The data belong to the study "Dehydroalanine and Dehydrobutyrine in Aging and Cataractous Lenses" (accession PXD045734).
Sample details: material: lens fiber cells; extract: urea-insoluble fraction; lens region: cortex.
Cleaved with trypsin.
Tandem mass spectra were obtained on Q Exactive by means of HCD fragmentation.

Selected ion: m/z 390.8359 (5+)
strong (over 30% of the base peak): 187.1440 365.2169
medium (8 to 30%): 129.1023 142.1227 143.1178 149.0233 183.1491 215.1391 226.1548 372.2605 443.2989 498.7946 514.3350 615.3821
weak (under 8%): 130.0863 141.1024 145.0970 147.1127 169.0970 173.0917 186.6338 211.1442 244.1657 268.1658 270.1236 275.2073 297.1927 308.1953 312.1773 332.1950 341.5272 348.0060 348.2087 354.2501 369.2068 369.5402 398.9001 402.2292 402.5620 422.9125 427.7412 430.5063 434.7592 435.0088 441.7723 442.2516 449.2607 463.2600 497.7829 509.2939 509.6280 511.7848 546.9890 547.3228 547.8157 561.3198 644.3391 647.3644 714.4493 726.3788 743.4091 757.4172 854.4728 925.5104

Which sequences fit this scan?
TIPITREEKPAVTAAPKK 0.99

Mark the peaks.
y1 +K: 147.1127
y2 +K: 275.2073
y3 +P: 372.2605
y3 2+: 186.6338
y4 +A: 443.2989
y5 +A: 514.3350
y6 +T: 615.3821
y6 2+: 308.1953
y7 +V: 714.4493
y9 2+ +PA: 441.7723
y14 3+: 509.2939
y15 3+ +I: 546.9890
y16 5+ +P: 348.0060
b2 +TI: 215.1391
y1-H2O: 129.1023
y1-NH3: 130.0863
y3-H2O: 354.2501
a2: 187.1440
int(PA-CO): 141.1024
int(TA-CO): 145.0970
int(PA): 169.0970
int(TA): 173.0917
int(IP-CO): 183.1491
int(IP): 211.1442
int(KP): 226.1548
int(PAV): 268.1658
int(KPA): 297.1927
int(PITREE): 726.3788
y16 5+ 13C: 348.2087
y14 3+ 13C: 509.6280
y15 3+ 13C: 547.3228